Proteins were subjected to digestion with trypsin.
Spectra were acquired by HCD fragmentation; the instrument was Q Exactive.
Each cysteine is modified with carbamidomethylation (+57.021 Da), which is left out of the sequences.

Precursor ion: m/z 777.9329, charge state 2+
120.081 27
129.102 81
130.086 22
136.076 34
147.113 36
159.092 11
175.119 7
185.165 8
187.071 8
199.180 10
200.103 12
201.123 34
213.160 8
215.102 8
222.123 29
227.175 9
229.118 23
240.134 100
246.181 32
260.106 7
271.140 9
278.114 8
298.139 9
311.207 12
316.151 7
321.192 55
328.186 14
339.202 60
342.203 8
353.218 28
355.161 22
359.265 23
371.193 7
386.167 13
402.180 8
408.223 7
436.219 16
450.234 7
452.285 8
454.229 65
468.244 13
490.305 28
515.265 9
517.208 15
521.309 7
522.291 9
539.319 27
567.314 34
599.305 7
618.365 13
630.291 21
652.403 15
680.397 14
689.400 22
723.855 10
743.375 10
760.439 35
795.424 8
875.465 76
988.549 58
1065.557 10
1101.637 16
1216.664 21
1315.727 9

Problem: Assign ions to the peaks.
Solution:
129.102 y1-H2O+
130.086 y1-NH3+
147.113 y1+
185.165 LV-CO internal
187.071 DA internal
199.180 LL-CO internal
200.103 AQ internal
201.123 DL-CO internal
213.160 LV internal
215.102 VD internal
222.123 b2-H2O+
227.175 LL internal
229.118 DL internal
240.134 b2+
246.181 y2+
260.106 QM internal
271.140 AAQ internal
311.207 a3+
321.192 b3-H2O+
328.186 VDL internal
339.202 b3+
342.203 DLL internal
359.265 y3+
371.193 LDAA internal
386.167 DAAQ internal
402.180 AAQM internal
436.219 b4-H2O+
454.229 b4+
490.305 y4+
539.319 a5+
567.314 b5+
618.365 y5+
652.403 a6+
680.397 b6+
689.400 y6+
760.439 y7+
795.424 b7+
875.465 y8+
988.549 y9+
1065.557 b10+
1101.637 y10+
1216.664 y11+
1315.727 y12+

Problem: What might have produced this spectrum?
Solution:
1) [Gln->pyro-Glu]-QKVDLLDAAQMLVK (firm, 99%)

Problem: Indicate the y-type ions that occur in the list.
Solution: y1, y2, y3, y4, y5, y6, y7, y8, y9, y10, y11 and y12.

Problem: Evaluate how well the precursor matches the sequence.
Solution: The calculated m/z comes out at 777.9316, for an error of +1.6 ppm.